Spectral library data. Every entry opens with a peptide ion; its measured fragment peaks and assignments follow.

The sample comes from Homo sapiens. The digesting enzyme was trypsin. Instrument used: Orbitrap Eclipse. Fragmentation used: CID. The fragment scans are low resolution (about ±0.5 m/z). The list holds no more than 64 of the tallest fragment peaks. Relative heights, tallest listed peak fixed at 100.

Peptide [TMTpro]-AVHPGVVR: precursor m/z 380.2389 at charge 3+
mz:264.24, int:100, label:y5^2+
mz:527.36, int:99, label:y5
mz:475.35, int:72, label:b2
mz:306.71, int:53, label:b3^2+
mz:612.42, int:46, label:b3
mz:430.31, int:23, label:y4
mz:528.32, int:21, label:y5 isotope
mz:476.33, int:10, label:b2 isotope
mz:613.38, int:9, label:b3 isotope
mz:292.64, int:8
mz:492.54, int:7
mz:424.49, int:7
mz:110.10, int:7, label:immonium H
mz:307.39, int:6
mz:491.52, int:6
mz:474.51, int:5
mz:584.38, int:5, label:a3
mz:440.74, int:5
mz:431.28, int:4, label:y4 isotope
mz:332.77, int:4, label:y6^2+
mz:373.23, int:4, label:y3
mz:284.79, int:4
mz:611.56, int:4
mz:433.43, int:4, label:b6^2+
mz:482.70, int:3
mz:490.49, int:3
mz:323.62, int:3
mz:489.60, int:3
mz:348.32, int:3, label:a1
mz:320.31, int:3
mz:175.20, int:2, label:y1
mz:274.22, int:2, label:y2
mz:293.27, int:2
mz:483.47, int:2
mz:265.17, int:2
mz:447.35, int:2
mz:344.93, int:2
mz:664.37, int:2, label:y6
mz:155.16, int:1
mz:425.43, int:1
mz:355.32, int:1
mz:374.23, int:1, label:y3 isotope
mz:361.88, int:1
mz:529.37, int:1
mz:371.03, int:1
mz:493.38, int:1
mz:585.39, int:1
mz:435.57, int:1
mz:437.85, int:1
Match confidence: confident, 99%